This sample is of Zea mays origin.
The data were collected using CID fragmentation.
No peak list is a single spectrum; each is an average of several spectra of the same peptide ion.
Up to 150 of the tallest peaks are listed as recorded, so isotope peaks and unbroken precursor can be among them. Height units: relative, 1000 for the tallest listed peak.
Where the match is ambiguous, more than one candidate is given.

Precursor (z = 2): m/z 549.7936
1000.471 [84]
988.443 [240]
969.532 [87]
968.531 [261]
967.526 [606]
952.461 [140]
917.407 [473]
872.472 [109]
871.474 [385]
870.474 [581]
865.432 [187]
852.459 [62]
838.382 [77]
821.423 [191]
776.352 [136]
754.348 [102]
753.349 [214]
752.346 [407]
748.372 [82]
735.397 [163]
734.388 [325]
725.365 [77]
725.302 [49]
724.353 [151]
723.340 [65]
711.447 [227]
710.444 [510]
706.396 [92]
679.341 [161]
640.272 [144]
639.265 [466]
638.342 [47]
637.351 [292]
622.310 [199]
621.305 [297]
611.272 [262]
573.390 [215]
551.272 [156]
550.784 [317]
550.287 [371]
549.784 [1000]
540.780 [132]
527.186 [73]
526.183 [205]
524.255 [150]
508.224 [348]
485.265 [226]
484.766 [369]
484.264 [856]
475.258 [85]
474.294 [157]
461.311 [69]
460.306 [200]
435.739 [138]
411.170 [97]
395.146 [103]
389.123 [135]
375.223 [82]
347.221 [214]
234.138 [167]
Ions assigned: 234.138: y2 +SK | 347.221: y3 +L | 460.306: y4 +I | 573.390: y5 +L | 710.444: y6 +H | 870.474: y7 +C(cam) | 435.739: y7^2+ | 967.526: y8 +P | 484.264: y8^2+ | 389.123: b3 +MPC(cam) | 526.183: b4 +H | 639.265: b5 +L | 752.346: b6 +I | 865.432: b7 +L | 952.461: b8 +S | 852.459: y7-18 | 475.258: y8-18^2+ | 611.272: a5 | 724.353: a6 | 540.780: precursor-18^2+ | 549.784: precursor^2+ | 395.146: internal-PC(cam)H | 411.170: internal-C(cam)HL | 508.224: internal-PC(cam)HL | 524.255: internal-C(cam)HLI | 621.305: internal-PC(cam)HLI | 734.388: internal-PC(cam)HLIL | 461.311: y4 isotope | 484.766: y8^2+ isotope | 485.265: y8^2+ 2nd isotope | 527.186: b4 isotope | 550.287: precursor^2+ isotope | 550.784: precursor^2+ 2nd isotope | 622.310: internal-PC(cam)HLI isotope | 640.272: b5 isotope | 711.447: y6 isotope | 725.365: a6 isotope | 735.397: internal-PC(cam)HLIL isotope | 753.349: b6 isotope | 754.348: b6 2nd isotope | 871.474: y7 isotope | 872.472: y7 2nd isotope | 968.531: y8 isotope | 969.532: y8 2nd isotope
Putative IDs: {"MPC(cam)HLILSK": 0.99}
PTMs: carbamidomethylation on C3 | Monoisotopic mass: 1097.5726 Da | Explained intensity: 83% | Backbone bonds with an ion: 8 of 8 | Stretches of unproven order: none